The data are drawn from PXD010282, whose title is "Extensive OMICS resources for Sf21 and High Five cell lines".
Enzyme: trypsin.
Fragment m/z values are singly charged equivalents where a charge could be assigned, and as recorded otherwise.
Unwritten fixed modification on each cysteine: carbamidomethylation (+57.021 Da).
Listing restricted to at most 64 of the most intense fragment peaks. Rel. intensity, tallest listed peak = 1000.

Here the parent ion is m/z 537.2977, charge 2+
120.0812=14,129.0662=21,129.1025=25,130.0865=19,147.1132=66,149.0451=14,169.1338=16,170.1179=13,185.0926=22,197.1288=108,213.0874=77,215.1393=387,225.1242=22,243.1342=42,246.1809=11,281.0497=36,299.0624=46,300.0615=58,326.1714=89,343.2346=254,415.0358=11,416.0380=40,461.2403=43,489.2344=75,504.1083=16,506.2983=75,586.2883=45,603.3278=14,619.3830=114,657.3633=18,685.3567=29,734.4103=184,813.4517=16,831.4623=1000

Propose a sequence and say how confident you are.
EIPDLYPVK
Est. probability: 0.99

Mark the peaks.
| m/z | ion |
|---|---|
| 147.1132 | y(1) |
| 246.1809 | y(2) |
| 343.2346 | y(3) |
| 506.2983 | y(4) |
| 619.3830 | y(5) |
| 734.4103 | y(6) |
| 831.4623 | y(7) |
| 243.1342 | b(2) |
| 129.1025 | y(1)-18 |
| 130.0865 | y(1)-17 |
| 813.4517 | y(7)-18 |
| 225.1242 | b(2)-18 |
| 215.1393 | a(2) |
| 169.1338 | int PV-28 |
| 185.0926 | int PD-28 |
| 197.1288 | int PV |
| 213.0874 | int PD |
| 326.1714 | int IPD |
| 489.2344 | int PDLY |
| 586.2883 | int PDLYP |
| 685.3567 | int PDLYPV |

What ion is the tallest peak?
m/z 831.4623 is assigned as y(7), that is, the last 7 residues (PDLYPVK), charge 1+.

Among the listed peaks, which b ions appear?
b2.

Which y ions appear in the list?
y1, y2, y3, y4, y5, y6 and y7.

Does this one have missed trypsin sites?
Zero missed sites.